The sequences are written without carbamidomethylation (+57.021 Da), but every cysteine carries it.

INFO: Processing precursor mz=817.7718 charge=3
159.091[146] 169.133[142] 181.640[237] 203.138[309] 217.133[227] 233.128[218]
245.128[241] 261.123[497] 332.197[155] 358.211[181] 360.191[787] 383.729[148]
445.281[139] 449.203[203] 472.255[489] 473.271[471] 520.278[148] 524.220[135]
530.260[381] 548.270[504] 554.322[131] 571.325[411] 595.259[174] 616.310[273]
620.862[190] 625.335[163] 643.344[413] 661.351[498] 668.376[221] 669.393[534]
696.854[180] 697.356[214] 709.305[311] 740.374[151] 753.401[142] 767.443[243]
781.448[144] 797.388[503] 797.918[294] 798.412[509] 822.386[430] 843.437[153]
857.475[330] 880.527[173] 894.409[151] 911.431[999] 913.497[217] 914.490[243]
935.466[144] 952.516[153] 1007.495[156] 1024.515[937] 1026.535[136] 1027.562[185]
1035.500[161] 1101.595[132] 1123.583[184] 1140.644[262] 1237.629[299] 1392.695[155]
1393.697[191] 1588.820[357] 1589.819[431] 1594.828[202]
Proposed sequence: TSPYVLPVPFLNVLNGGSHAGGALA
Chance of being right: 0.99
PTMs: none
Calculated mass: 2450.2958 Da
Precursor mass error: -0.9 ppm
Backbone bonds with an ion: 12 of 24
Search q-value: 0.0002
Neutral mass: 2450.294 Da
Identified fragments: 203.14 (y2+), 358.21 (internal PFL), 360.19 (internal PYV), 449.20 (b4+), 472.26 (internal PFLN), 473.27 (internal PYVL), 520.28 (a5+), 530.26 (b5-H2O+), 548.27 (b5+), 571.33 (internal PFLNV), 643.34 (b6-H2O+), 661.35 (b6+), 668.38 (internal PVPFLN), 669.39 (internal PYVLPV), 740.37 (y9+), 797.39 (y10+), 797.92 (y17++), 798.41 (y17++ isotope), 857.48 (b8+), 894.41 (y11-NH3+), 911.43 (y11+), 952.52 (y20++), 1007.50 (y12-NH3+), 1024.52 (y12+), 1101.60 (b10+), 1123.58 (y13+), 1237.63 (y14+), 1594.83 (y17+)

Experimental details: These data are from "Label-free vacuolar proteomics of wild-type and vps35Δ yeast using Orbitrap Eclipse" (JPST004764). The sample is from Saccharomyces cerevisiae. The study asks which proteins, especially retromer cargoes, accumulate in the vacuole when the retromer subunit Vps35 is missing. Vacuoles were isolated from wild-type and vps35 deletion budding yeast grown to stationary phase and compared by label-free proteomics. The sample: strain: BY4741; material: isolated vacuoles; genotype: wild type; time: stationary phase. Cleavage enzyme: trypsin. Acquisition details: instrument Orbitrap Eclipse, fragmentation HCD.